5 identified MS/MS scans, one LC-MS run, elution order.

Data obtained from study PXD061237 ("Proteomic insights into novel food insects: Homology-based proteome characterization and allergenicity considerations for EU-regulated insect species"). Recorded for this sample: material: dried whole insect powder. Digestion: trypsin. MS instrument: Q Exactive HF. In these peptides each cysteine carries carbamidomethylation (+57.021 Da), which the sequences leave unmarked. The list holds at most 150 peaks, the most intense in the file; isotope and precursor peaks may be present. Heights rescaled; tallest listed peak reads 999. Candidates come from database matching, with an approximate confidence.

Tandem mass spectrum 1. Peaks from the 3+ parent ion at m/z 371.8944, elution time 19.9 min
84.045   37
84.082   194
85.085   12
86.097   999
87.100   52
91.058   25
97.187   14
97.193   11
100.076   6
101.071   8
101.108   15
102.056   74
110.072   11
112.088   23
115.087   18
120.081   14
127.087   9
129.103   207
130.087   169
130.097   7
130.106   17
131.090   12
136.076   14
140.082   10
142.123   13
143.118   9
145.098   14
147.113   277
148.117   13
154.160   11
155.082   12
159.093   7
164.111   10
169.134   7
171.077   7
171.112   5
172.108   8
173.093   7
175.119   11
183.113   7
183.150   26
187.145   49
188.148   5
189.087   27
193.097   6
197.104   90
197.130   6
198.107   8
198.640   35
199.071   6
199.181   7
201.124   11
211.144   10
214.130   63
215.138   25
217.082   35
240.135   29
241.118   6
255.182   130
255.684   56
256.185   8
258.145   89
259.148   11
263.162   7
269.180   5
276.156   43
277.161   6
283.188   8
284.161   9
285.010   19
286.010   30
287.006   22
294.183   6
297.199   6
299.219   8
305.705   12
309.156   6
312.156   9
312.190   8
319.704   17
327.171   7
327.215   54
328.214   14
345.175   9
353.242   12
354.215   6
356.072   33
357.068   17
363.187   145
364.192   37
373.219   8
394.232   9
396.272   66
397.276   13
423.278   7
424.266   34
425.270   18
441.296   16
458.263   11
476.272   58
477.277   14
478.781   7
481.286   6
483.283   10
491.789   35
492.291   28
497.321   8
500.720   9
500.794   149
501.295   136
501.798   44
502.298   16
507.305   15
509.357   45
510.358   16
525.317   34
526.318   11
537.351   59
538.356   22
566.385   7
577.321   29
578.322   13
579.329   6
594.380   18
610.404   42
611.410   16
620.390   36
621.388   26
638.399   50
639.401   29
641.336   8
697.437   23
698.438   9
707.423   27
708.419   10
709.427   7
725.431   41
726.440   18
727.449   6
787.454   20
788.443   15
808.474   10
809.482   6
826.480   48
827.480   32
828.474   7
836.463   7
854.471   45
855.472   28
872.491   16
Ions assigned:
147.113  y1 +K
276.156  y2 +E
363.187  y3 +S
476.272  y4 +L
577.321  y5 +T
787.454  y7 +PL
394.232  y7++
500.794  y9++ +GR
171.112  b2 +LG
327.215  b3 +R
164.111  b3++
424.266  b4 +P
537.351  b5 +L
269.180  b5++
638.399  b6 +T
319.704  b6++
129.103  y1-H2O
130.087  y1-NH3
258.145  y2-H2O
345.175  y3-H2O
173.093  y3-H2O++
458.263  y4-H2O
491.789  y9-H2O++
620.390  b6-H2O
143.118  a2
299.219  a3
396.272  a4
509.357  a5
610.404  a6
183.113  internal-LS-H2O
183.150  internal-PL-CO
187.145  internal-LT-CO
189.087  internal-SE-CO
197.130  internal-LT-H2O
199.071  internal-SE-H2O
201.124  internal-LS
211.144  internal-PL
214.130  internal-GR
215.138  internal-LT
217.082  internal-SE
294.183  internal-PLT-H2O
312.190  internal-PLT
84.045  imm(E-H2O)
84.082  imm(K-NH3)
86.097  imm(L/I)
101.108  imm(K)
102.056  imm(E)
112.088  imm(R-NH3)
85.085  imm(K-NH3) isotope
87.100  imm(L/I) isotope
130.106  y1-H2O isotope
131.090  y1-NH3 isotope
148.117  y1 isotope
188.148  internal-LT-CO isotope
259.148  y2-H2O isotope
277.161  y2 isotope
364.192  y3 isotope
397.276  a4 isotope
425.270  b4 isotope
477.277  y4 isotope
492.291  y9-H2O++ isotope
501.295  y9++ isotope
501.798  y9++ 2nd isotope
502.298  y9++ 3rd isotope
510.358  a5 isotope
538.356  b5 isotope
578.322  y5 isotope
579.329  y5 2nd isotope
611.410  a6 isotope
621.388  b6-H2O isotope
639.401  b6 isotope
Putative IDs:
1. LGRPLTLSEK (99%)
Theoretical neutral mass: 1112.6554 Da
Share of listed intensity explained: 74%

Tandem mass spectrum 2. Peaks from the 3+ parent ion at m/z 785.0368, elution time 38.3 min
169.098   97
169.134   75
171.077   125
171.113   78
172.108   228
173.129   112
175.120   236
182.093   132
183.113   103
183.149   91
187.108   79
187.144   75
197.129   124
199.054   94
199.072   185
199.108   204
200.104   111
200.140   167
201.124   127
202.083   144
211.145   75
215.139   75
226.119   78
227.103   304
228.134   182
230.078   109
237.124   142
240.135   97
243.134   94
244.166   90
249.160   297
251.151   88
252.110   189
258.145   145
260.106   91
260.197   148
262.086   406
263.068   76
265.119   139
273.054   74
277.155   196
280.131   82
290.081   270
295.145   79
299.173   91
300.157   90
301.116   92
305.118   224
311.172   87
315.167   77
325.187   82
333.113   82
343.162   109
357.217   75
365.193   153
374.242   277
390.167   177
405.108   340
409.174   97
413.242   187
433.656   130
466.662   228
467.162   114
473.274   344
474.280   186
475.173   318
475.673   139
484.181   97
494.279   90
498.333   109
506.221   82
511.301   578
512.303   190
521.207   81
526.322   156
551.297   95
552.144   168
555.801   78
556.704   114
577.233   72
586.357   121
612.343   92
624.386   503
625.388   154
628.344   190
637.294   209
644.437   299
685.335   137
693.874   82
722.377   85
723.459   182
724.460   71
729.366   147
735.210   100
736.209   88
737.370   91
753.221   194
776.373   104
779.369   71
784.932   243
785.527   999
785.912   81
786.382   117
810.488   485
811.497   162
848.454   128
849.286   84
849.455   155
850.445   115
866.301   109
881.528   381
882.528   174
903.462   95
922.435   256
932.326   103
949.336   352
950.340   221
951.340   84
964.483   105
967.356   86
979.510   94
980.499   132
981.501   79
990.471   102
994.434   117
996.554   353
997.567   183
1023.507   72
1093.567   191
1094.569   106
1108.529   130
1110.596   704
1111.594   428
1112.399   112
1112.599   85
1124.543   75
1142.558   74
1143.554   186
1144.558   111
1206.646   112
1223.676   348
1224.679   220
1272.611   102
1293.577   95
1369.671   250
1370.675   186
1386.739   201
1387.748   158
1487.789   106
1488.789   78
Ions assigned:
260.197  y2 +LK
374.242  y3 +N
511.301  y4 +H
624.386  y5 +L
723.459  y6 +V
810.488  y7 +S
881.528  y8 +A
996.554  y9 +D
1110.596  y10 +N
555.801  y10++
1223.676  y11 +L
612.343  y11++
1386.739  y12 +Y
693.874  y12++
1487.789  y13 +T
290.081  b2 +CE
405.108  b3 +D
552.144  b4 +M[Oxidation]
753.221  b6 +SN
866.301  b7 +L
967.356  b8 +T
357.217  y3-NH3
494.279  y4-NH3
1093.567  y10-NH3
1206.646  y11-NH3
849.455  y15-NH3++
1023.507  y18-H2O++
735.210  b6-H2O
849.286  b7-NH3
949.336  b8-H2O
1112.399  b9-H2O
262.086  a2
779.369  precursor-NH3+++
169.098  internal-SV-H2O
187.108  internal-SV
187.144  internal-LT-CO
197.129  internal-LT-H2O
200.140  internal-NL-CO
202.083  internal-SN
215.139  internal-LT
228.134  internal-NL
230.078  internal-ND
237.124  internal-TY-CO
240.135  internal-ASV-H2O
249.160  internal-YL-CO
251.151  internal-LH
252.110  internal-HN
258.145  internal-ASV
265.119  internal-TY
277.155  internal-YL
301.116  internal-NDA
315.167  internal-SNL
343.162  internal-LND
365.193  internal-LHN
512.303  y4 isotope
625.388  y5 isotope
724.460  y6 isotope
736.209  b6-H2O isotope
811.497  y7 isotope
882.528  y8 isotope
950.340  b8-H2O isotope
951.340  b8-H2O 2nd isotope
1094.569  y10-NH3 isotope
1111.594  y10 isotope
1112.599  y10 2nd isotope
1224.679  y11 isotope
1387.748  y12 isotope
1488.789  y13 isotope
Putative IDs:
1. CEDM[Oxidation]SNLTYLNDASVLHNLK (99%)
Theoretical neutral mass: 2352.0726 Da
Share of listed intensity explained: 51%

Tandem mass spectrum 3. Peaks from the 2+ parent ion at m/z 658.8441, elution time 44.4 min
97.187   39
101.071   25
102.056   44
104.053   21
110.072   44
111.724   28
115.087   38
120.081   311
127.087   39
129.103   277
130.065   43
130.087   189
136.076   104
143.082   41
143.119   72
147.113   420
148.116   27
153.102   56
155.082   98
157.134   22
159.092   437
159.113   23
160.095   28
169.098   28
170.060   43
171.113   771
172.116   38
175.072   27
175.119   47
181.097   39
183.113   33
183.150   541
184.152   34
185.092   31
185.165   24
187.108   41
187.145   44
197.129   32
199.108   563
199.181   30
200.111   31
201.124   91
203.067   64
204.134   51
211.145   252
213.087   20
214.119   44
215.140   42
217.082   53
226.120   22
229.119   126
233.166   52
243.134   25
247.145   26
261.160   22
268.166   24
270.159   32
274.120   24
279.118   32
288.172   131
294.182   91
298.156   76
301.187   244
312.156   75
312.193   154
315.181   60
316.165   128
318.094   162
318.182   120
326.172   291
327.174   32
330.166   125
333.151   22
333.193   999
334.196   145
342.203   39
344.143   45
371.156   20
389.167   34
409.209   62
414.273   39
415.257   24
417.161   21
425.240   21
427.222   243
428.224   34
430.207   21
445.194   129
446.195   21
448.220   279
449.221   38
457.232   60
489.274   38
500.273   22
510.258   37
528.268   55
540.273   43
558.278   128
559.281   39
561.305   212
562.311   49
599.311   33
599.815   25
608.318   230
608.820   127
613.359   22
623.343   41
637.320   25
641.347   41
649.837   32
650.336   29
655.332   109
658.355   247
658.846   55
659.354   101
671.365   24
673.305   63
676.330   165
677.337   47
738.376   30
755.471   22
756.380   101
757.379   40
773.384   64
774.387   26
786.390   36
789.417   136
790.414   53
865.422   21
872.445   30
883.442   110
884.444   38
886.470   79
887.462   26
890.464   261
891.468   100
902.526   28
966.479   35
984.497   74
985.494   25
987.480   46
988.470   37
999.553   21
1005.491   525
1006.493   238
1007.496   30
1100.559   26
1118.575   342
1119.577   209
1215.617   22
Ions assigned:
147.113  y1 +K
333.193  y2 +W
448.220  y3 +D
561.305  y4 +I
676.330  y5 +D
789.417  y6 +L
890.464  y7 +T
1005.491  y8 +D
1118.575  y9 +L
608.318  y10++ +P
199.108  b2 +TP
312.193  b3 +L
427.222  b4 +D
528.268  b5 +T
641.347  b6 +L
756.380  b7 +D
984.497  b9 +ID
129.103  y1-H2O
130.087  y1-NH3
315.181  y2-H2O
316.165  y2-NH3
430.207  y3-H2O
987.480  y8-H2O
988.470  y8-NH3
1100.559  y9-H2O
599.311  y10-H2O++
181.097  b2-H2O
294.182  b3-H2O
409.209  b4-H2O
510.258  b5-H2O
623.343  b6-H2O
738.376  b7-H2O
966.479  b9-H2O
171.113  a2
500.273  a5
613.359  a6
649.837  precursor-H2O++
658.846  precursor++
183.150  internal-PL-CO
187.145  internal-TL-CO
197.129  internal-TL-H2O
201.124  internal-LD-CO
211.145  internal-PL
215.140  internal-TL
217.082  internal-DT
229.119  internal-LD
312.156  internal-LDT-H2O
326.172  internal-PLD
330.166  internal-LDT
342.203  internal-LDI
445.194  internal-DTLD
457.232  internal-LDID
655.332  internal-PLDTLD
159.092  imm(W)
148.116  y1 isotope
160.095  imm(W) isotope
172.116  a2 isotope
184.152  internal-PL-CO isotope
200.111  b2 isotope
327.174  internal-PLD isotope
334.196  y2 isotope
428.224  b4 isotope
446.195  internal-DTLD isotope
449.221  y3 isotope
562.311  y4 isotope
599.815  y10-H2O++ isotope
608.820  y10++ isotope
650.336  precursor-H2O++ isotope
677.337  y5 isotope
757.379  b7 isotope
790.414  y6 isotope
891.468  y7 isotope
985.494  b9 isotope
1006.493  y8 isotope
1007.496  y8 2nd isotope
1119.577  y9 isotope
Putative IDs:
1. TPLDTLDIDWK (99%)
Theoretical neutral mass: 1315.6660 Da
Share of listed intensity explained: 73%

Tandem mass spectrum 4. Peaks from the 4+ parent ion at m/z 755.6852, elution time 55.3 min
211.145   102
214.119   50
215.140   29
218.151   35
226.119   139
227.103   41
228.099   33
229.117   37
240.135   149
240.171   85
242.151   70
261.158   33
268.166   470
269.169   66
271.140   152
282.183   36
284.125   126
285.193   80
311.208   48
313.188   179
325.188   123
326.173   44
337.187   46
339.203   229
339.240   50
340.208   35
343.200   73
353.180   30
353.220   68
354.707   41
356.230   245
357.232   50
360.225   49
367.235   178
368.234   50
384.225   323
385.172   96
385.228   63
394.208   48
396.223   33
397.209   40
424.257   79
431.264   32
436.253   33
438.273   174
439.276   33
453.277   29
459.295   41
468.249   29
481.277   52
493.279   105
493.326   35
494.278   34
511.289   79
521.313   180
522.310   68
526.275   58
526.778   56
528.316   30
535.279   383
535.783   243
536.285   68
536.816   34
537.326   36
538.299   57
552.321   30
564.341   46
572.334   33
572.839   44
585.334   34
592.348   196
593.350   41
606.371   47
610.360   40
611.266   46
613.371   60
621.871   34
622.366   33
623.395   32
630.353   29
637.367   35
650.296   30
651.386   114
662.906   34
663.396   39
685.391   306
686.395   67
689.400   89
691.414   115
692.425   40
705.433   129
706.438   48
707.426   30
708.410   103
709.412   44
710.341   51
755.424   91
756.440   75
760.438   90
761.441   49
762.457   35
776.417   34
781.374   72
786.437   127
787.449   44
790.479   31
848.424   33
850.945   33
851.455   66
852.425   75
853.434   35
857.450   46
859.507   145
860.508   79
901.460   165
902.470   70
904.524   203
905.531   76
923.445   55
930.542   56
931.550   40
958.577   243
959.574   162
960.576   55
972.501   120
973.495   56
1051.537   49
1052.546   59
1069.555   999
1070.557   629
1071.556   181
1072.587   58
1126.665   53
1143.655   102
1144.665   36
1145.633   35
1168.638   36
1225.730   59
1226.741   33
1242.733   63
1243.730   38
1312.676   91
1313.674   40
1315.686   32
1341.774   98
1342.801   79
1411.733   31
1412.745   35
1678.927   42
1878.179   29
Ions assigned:
218.151  y2 +AK
360.225  y4 +AA
459.295  y5 +V
685.391  y7 +PE
343.200  y7++
786.437  y8 +T
901.460  y9 +D
972.501  y10 +A
1069.555  y11 +P
535.279  y11++
1168.638  y12 +V
1312.676  y14 +GS
1411.733  y15 +V
1678.927  y18 +PAV
214.119  b3 +AAA
271.140  b4 +G
384.225  b5 +L
481.277  b6 +P
552.321  b7 +A
651.386  b8 +V
708.410  b9 +G
904.524  b11 +PV
1143.655  b14 +PAA
1242.733  b15 +V
1341.774  b16 +V
1051.537  y11-H2O
1052.546  y11-NH3
526.275  y11-H2O++
356.230  a5
240.135  internal-PAA
242.151  internal-AGL
268.166  internal-GLP
282.183  internal-LPA
284.125  internal-PAD
313.188  internal-AAGL
325.188  internal-PAVG
326.173  internal-PEV
339.203  internal-AGLP
353.220  internal-VGPV
367.235  internal-AVVP
385.172  internal-PADT
397.209  internal-PEVA
424.257  internal-PAVVG
436.253  internal-PVPAA
438.273  internal-PAAVV
468.249  internal-PEVAA
511.289  internal-PAVVGS
521.313  internal-PAVGPV
611.266  internal-PADTPE
269.169  internal-GLP isotope
340.208  internal-AGLP isotope
357.232  a5 isotope
368.234  internal-AVVP isotope
385.228  b5 isotope
439.276  internal-PAAVV isotope
526.778  y11-H2O++ isotope
535.783  y11++ isotope
536.285  y11++ 2nd isotope
686.395  y7 isotope
709.412  b9 isotope
902.470  y9 isotope
905.531  b11 isotope
1070.557  y11 isotope
1071.556  y11 2nd isotope
1144.665  b14 isotope
1243.730  b15 isotope
1313.674  y14 isotope
1412.745  y15 isotope
Putative IDs:
1. AAAGLPAVGPVPAAVVPAVVGSVPADTPEVAAAK (99%)
Theoretical neutral mass: 3018.6754 Da
Share of listed intensity explained: 64%

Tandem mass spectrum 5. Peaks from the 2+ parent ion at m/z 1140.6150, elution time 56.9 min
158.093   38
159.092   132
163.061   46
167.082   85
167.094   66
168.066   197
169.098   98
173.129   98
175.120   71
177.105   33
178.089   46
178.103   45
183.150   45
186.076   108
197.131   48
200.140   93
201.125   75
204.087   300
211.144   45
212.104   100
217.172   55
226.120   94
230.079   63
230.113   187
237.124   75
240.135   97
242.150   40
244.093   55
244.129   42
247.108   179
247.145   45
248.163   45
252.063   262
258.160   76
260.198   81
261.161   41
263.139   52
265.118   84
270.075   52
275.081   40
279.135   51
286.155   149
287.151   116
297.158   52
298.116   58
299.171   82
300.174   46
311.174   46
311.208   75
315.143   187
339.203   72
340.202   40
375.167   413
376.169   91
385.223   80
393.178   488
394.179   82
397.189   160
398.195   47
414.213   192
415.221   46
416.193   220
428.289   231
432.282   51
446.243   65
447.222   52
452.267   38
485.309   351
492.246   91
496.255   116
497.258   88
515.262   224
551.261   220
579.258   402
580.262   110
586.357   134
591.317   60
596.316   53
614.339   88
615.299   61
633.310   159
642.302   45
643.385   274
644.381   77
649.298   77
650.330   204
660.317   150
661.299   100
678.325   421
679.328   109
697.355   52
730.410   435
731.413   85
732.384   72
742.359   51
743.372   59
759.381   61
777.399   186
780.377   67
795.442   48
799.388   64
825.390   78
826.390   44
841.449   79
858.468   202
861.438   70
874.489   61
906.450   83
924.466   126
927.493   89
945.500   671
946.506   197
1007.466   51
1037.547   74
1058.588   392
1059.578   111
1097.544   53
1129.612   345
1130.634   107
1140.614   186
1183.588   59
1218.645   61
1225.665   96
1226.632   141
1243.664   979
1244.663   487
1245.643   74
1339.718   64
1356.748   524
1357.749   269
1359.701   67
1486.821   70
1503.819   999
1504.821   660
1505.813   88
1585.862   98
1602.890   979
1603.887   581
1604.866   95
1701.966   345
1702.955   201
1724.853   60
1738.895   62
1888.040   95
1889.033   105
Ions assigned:
260.198  y2 +IK
428.289  y4 +PA
485.309  y5 +G
586.357  y6 +T
643.385  y7 +G
730.410  y8 +S
858.468  y9 +Q
945.500  y10 +S
1058.588  y11 +L
1129.612  y12 +A
1243.664  y13 +N
1356.748  y14 +I
1503.819  y15 +F
1602.890  y16 +V
1701.966  y17 +V
1888.040  y18 +W
265.118  b2 +YT
393.178  b3 +Q
579.258  b4 +W
678.325  b5 +V
777.399  b6 +V
924.466  b7 +F
1037.547  b8 +I
841.449  y9-NH3
927.493  y10-H2O
1225.665  y13-H2O
1226.632  y13-NH3
1339.718  y14-NH3
1585.862  y16-NH3
247.108  b2-H2O
375.167  b3-H2O
660.317  b5-H2O
661.299  b5-NH3
759.381  b6-H2O
906.450  b7-H2O
237.124  a2
551.261  a4
650.330  a5
1140.614  precursor++
169.098  internal-PA
173.129  internal-LS-CO
201.125  internal-LS
212.104  internal-TQ-H2O
226.120  internal-GPA
230.113  internal-TQ
247.145  internal-VF
258.160  internal-WV-CO
261.161  internal-FI
286.155  internal-WV
287.151  internal-QW-CO
299.171  internal-INA
315.143  internal-QW
339.203  internal-GPAI
385.223  internal-WVV
414.213  internal-QWV
416.193  internal-TQW
446.243  internal-FINA
515.262  internal-TQWV
159.092  imm(W)
376.169  b3-H2O isotope
394.179  b3 isotope
580.262  b4 isotope
679.328  b5 isotope
731.413  y8 isotope
946.506  y10 isotope
1244.663  y13 isotope
1357.749  y14 isotope
1504.821  y15 isotope
1505.813  y15 2nd isotope
1603.887  y16 isotope
1702.955  y17 isotope
1889.033  y18 isotope
Putative IDs:
1. YTQWVVFINALSQSGTGPAIK (99%)
Theoretical neutral mass: 2279.1950 Da
Share of listed intensity explained: 76%